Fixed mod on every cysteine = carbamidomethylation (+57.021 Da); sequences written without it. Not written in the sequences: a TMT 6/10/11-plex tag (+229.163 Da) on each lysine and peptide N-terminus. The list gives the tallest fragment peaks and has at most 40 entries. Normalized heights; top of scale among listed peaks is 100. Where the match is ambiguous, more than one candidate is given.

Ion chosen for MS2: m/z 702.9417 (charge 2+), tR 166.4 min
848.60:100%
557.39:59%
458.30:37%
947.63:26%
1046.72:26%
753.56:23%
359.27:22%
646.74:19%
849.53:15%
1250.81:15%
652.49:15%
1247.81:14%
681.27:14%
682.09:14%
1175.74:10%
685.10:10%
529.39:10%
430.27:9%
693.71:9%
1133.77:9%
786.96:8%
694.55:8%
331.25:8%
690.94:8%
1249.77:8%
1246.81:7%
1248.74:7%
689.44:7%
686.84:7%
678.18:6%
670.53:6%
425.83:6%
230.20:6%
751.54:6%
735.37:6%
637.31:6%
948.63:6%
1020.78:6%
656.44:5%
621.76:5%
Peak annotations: 652.49 y(6), 751.54 y(7) +V, 848.60 y(8) +P, 947.63 y(9) +V, 1046.72 y(10) +V, 359.27 b(1) +E, 458.30 b(2) +V, 557.39 b(3) +V, 753.56 b(5) +PV, 1020.78 b(8) +PVA, 1133.77 b(9) +L, 735.37 b(5)-H2O, 331.25 a(1), 430.27 a(2), 529.39 a(3), 849.53 y(8) M+1, 948.63 y(9) M+1
Match: EVVPVPVALPR (confidence 0.99)
Modified residues: only the fixed ones | Elemental formula: C63[13C]4H114N15[15N]O16 | Calculated mass: 1403.8703 Da | Share of listed intensity explained: 65% | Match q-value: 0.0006 | From protein: Titin (Ttn, A2ASS6) | Species: Mus musculus

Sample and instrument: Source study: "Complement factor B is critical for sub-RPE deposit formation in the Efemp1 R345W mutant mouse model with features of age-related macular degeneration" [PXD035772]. Organism: Mus musculus. The proteins had been digested by trypsin. Note that the data were acquired on Orbitrap Fusion Lumos with CID fragmentation. Fragment m/z values are accurate only to about 0.5.